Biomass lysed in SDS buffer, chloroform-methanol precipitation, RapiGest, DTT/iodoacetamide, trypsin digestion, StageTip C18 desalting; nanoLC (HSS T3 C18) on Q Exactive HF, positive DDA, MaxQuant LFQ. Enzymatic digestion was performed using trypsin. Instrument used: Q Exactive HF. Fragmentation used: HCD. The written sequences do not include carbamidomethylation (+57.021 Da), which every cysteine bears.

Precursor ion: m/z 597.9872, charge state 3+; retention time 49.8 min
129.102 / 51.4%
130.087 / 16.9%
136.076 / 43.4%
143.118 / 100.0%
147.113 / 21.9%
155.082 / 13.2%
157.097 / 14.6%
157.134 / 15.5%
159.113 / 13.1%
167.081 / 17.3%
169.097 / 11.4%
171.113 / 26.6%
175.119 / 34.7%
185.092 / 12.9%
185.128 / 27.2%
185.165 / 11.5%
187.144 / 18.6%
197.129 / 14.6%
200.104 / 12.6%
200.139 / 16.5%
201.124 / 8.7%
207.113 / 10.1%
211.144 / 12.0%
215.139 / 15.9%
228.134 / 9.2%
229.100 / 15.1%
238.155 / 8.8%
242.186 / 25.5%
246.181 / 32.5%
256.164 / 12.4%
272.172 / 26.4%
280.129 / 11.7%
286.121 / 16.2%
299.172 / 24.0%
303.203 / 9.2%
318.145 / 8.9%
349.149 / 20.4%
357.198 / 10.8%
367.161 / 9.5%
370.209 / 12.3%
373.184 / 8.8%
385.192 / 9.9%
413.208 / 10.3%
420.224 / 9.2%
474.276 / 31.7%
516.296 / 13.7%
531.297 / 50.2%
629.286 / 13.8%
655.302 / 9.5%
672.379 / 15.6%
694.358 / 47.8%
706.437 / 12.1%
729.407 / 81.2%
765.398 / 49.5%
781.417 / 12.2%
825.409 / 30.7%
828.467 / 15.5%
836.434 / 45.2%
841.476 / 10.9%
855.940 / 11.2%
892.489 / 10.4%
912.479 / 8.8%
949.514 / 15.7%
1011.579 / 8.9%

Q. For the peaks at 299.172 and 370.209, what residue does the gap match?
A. They sit 71.037 apart, and that matches alanine (A) (residue mass 71.037).

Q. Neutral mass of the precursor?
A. 1790.940 Da, which is the difference m/z − 1.00728 multiplied by 3.

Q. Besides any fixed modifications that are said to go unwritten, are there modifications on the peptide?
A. Modifications to report: none.

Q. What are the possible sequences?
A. VAQAGSDLTLAAYGPMVK [90%]

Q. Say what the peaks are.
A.
m/z 129.102: y1-H2O
m/z 130.087: y1-NH3
m/z 136.076: imm Y
m/z 143.118: a2
m/z 147.113: y1
m/z 155.082: internal-GP
m/z 157.134: internal-LA-CO
m/z 171.113: b2
m/z 185.128: internal-LA
m/z 187.144: internal-LT-CO
m/z 197.129: internal-LT-H2O
m/z 200.104: internal-AQ
m/z 215.139: internal-LT
m/z 229.100: internal-PM
m/z 246.181: y2
m/z 256.164: internal-LAA
m/z 286.121: internal-GPM
m/z 299.172: b3
m/z 318.145: internal-YGP
m/z 370.209: b4
m/z 385.192: internal-GPMV
m/z 474.276: y4
m/z 531.297: y5
m/z 629.286: b7
m/z 694.358: y6
m/z 765.398: y7
m/z 825.409: b9-H2O
m/z 836.434: y8
m/z 949.514: y9

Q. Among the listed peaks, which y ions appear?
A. y1, y2, y4, y5, y6, y7, y8 and y9.